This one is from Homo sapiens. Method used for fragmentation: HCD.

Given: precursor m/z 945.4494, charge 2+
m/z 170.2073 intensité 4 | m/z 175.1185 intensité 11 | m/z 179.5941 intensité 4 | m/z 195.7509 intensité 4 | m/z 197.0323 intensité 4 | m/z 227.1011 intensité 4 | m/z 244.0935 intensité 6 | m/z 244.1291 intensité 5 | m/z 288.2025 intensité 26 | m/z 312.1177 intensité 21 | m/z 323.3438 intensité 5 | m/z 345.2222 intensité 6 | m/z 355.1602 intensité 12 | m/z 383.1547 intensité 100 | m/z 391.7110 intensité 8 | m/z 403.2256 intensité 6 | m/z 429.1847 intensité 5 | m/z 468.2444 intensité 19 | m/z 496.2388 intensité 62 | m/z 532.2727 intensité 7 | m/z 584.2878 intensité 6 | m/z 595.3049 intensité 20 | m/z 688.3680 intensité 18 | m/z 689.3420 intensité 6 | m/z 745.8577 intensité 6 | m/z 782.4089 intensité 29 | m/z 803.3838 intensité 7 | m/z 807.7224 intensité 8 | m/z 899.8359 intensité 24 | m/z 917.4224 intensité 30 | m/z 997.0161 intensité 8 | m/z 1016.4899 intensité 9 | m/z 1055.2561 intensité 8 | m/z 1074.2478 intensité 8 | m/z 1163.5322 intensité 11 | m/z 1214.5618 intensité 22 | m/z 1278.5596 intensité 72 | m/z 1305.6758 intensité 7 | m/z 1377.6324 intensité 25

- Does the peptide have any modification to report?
  Yes, report oxidation on M8.

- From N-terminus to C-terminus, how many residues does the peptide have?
  17 amino acid residues.

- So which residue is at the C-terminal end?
  Arginine (R)

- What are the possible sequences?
  QEAALVDM[Oxidation]VNDGVEDLR (confidence 99%)

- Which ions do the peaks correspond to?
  {"175.1185": "y1", "288.2025": "y2", "312.1177": "b3-NH3", "383.1547": "b4-NH3", "403.2256": "y3", "496.2388": "b5-NH3", "532.2727": "y4", "595.3049": "b6-NH3", "688.3680": "y6", "745.8577": "y13++", "803.3838": "y7", "917.4224": "y8", "1016.4899": "y9", "1163.5322": "y10", "1214.5618": "y11-CH4SO", "1278.5596": "y11", "1377.6324": "y12"}

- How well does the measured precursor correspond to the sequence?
  Computed m/z 945.4491, giving +0.3 ppm error.

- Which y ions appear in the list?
  y1, y2, y3, y4, y6, y7, y8, y9, y10, y11, y12 and y13.

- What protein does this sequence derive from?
  Glutathione S-transferase P (GSTP1, P09211), residues 85 to 101.